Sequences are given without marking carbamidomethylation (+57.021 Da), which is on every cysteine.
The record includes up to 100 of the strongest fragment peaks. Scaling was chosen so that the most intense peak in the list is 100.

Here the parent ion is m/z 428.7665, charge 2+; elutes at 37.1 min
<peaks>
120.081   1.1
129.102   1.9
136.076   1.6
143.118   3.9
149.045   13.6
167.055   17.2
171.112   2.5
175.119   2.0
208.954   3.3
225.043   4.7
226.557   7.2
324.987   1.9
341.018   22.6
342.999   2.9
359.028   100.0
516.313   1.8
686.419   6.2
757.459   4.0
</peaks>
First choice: VAGLVIER (confidence 0.80) or GLGLEIVR (confidence 0.05) or anything else (confidence 0.15)
Fragment annotation, taking the likeliest candidate: y6 at 686.419; y7 at 757.459; a2 at 143.118; b2 at 171.112; y1 at 175.119; y4 at 516.313

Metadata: Biological source: Fomitopsis pinicola. Protease used: trypsin. The data come from Orbitrap Exploris 480.